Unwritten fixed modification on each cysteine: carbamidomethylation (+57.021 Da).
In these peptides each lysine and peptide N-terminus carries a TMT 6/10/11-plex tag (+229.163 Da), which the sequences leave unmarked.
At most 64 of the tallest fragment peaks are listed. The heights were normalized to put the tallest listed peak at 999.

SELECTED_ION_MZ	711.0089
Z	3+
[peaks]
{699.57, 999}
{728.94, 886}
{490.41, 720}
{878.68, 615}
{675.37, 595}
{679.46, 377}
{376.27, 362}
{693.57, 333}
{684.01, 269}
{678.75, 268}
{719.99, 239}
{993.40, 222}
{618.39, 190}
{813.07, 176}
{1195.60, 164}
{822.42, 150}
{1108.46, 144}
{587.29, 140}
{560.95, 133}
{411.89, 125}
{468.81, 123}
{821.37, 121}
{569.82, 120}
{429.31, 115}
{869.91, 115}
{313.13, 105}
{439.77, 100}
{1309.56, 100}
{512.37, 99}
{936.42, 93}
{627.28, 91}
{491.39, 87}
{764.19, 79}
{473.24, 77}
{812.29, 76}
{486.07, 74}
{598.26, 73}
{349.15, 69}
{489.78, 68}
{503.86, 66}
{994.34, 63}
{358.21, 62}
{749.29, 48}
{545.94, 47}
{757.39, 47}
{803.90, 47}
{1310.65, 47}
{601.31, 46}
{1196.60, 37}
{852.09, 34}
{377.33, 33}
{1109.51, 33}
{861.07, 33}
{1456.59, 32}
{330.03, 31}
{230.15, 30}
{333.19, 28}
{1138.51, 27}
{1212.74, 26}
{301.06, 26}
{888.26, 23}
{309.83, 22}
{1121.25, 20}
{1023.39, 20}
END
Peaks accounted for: y(1) +K = 376.27, y(2) +N = 490.41, y(3) +Q = 618.39, y(3)++ = 309.83, y(4) +G = 675.37, y(5) +M(+15.99) = 822.42, y(5)++ = 411.89, y(6) +N = 936.42, y(6)++ = 468.81, y(7) +S = 1023.39, y(7)++ = 512.37, y(8) +D = 1138.51, y(8)++ = 569.82, y(9)++ +D = 627.28, y(13)++ = 852.09, b(2) +GA = 358.21, b(3) +A = 429.31, b(5) +GT = 587.29, b(7)++ +QY = 439.77, b(8) +D = 993.40, b(9) +D = 1108.46, b(10) +S = 1195.60, b(10)++ = 598.26, b(11) +N = 1309.56, b(12) +M(+15.99) = 1456.59, b(12)++ = 728.94, b(13)++ +G = 757.39, b(14)++ +Q = 821.37, b(15)++ +N = 878.68, y(2)-NH3 = 473.24, y(3)-NH3 = 601.31, y(8)-H2O++ = 560.95, b(9)-H2O++ = 545.94, b(12)-H2O++ = 719.99, b(14)-H2O++ = 812.29, y(1) M+1 = 377.33, y(2) M+1 = 491.39, b(8) M+1 = 994.34, b(9) M+1 = 1109.51, b(10) M+1 = 1196.60, b(11) M+1 = 1310.65
Best match: GAAGTQYDDSNM(+15.99)GQNK
Match probability: 99%
Formula: C81[13C]8H141N23[15N]2O33S; Mass error: -0.2 ppm; Matched intensity: 66%; Bond coverage: 12 of 15; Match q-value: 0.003; Taxon: Escherichia coli; Measured neutral mass: 2130.005 Da; Order not fixed by the main ion series: G1-A2, G4-T5, Q6-Y7

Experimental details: The biological material was derived from Escherichia coli. Sample details: strain: K-12 ΔrseA ΔrseP (KK377); material: cells; extract: membrane fraction; medium: L broth with 0.4% glucose, 1 mM IPTG, 1 mM cAMP; time: mid-log phase; method: TMT 6-plex, SPS-MS3, Orbitrap Fusion Lumos, CID ion trap MS2; tmt channels: RseP wild type and RseP(E23Q) mutant, 3 replicates each. enzyme=trypsin. MS2 resolution: low (0.5 m/z tolerance).